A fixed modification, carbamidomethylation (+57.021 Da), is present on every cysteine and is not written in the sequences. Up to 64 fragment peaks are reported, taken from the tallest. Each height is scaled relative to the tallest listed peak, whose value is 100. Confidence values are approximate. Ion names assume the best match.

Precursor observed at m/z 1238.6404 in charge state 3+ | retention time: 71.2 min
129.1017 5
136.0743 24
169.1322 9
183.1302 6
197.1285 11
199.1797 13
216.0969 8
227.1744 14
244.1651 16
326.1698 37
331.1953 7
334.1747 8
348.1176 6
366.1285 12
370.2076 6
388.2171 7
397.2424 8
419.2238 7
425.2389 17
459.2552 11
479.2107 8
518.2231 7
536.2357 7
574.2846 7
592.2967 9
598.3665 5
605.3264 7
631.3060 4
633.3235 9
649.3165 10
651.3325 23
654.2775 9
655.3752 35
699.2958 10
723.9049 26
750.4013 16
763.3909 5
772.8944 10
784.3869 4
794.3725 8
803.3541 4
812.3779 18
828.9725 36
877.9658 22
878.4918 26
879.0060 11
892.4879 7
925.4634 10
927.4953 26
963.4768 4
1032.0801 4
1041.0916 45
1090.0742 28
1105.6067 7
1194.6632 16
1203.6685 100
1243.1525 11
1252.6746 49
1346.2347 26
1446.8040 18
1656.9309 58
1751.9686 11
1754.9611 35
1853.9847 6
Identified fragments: y2 +PK at 244.1651, y3 +S at 331.1953, y4 +G at 388.2171, y5 +A at 459.2552, y7 +PV at 655.3752, y15^2 at 772.8944, y17^2 +PL at 877.9658, y18 +V at 1853.9847, y18^2 at 927.4953, y21^2 +PLD at 1090.0742, b2 +LL at 227.1744, b5 +YSD at 592.2967, b7 +YG at 812.3779, b8 +I at 925.4634, y1-18 at 129.1017, y4-18 at 370.2076, y10-98 at 892.4879, y15-98 at 1446.8040, y15-98^2 at 723.9049, y17-98 at 1656.9309, y17-98^2 at 828.9725, y21-98^2 at 1041.0916, y22-98^2 at 1105.6067, y24-98^2 at 1203.6685, y27-98^2 at 1346.2347, b5-18 at 574.2846, b7-18 at 794.3725, a2 at 199.1797, a7 at 784.3869, internal VP-28 at 169.1322, internal VP at 197.1285, internal AGS at 216.0969, internal EVP at 326.1698, internal YGI at 334.1747, internal YSD-18 at 348.1176, internal YSD at 366.1285, internal EVPV at 425.2389, internal LYSD at 479.2107, internal PVEPLD at 651.3325, Imm-Y at 136.0743
Best hit: LLYSDYGIGEVPVEPLDVPLPSTIRPAS[Phospho]PVAGSPK
Match confidence: 85%
Other contenders: another sequence or form [15%]
Mods: phosphorylation on S28; Formula: C167H266N39O54P; Calculated monoisotopic mass: 3712.9005 Da; Error: -0.3 ppm; Explained intensity: 73%; Bond coverage: 13 of 34; From protein: Bifunctional coenzyme A synthase (COASY, Q13057); Location: 151-185; Precursor neutral mass: 3712.899 Da; Order not shown by the fragments: Y3-D5, Y6-G7, G9-E14, P15-D17, P19-L20, P21-S28, P29-V30, P34-K35

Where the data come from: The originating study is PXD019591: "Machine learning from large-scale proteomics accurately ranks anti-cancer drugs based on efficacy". The sample originates from Homo sapiens. Peptides were generated by digestion with trypsin. Acquisition was done on Q Exactive Plus.